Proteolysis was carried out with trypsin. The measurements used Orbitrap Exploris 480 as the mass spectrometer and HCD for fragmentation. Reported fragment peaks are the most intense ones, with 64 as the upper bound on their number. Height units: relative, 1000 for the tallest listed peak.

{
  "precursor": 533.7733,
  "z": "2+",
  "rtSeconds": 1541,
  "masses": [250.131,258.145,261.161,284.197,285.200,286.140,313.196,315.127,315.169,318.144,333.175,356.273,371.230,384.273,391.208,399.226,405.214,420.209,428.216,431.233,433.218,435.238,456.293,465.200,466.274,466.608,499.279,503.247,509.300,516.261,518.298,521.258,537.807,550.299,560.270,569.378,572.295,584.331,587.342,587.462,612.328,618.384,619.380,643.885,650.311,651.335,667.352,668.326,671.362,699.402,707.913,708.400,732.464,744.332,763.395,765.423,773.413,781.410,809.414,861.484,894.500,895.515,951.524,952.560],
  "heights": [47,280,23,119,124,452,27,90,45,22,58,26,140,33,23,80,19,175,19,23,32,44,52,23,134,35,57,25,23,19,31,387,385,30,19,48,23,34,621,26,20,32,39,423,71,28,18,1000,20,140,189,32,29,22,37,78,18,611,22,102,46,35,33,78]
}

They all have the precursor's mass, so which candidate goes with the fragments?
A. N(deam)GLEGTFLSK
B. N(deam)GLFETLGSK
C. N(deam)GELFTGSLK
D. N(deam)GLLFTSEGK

(D)
How many b and y ions does each candidate match? 5 for A, 5 for B, 2 for C and 10 for D.

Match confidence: 0.99
Annotated peaks: 668.326 (y6+) | 781.410 (y7+) | 286.140 (b3+) | 521.258 (y5+) | 258.145 (a3+) | 420.209 (y4+) | 371.230 (a4+) | 284.197 (GLL internal) | 399.226 (b4+) | 650.311 (y6-H2O+) | 333.175 (y3+) | 894.500 (y8+) | 315.169 (y3-H2O+) | 763.395 (y7-H2O+) | 951.524 (y9+) | 503.247 (y5-H2O+) | 391.208 (y7++) | 465.200 (FTSE internal) | 261.161 (LF internal)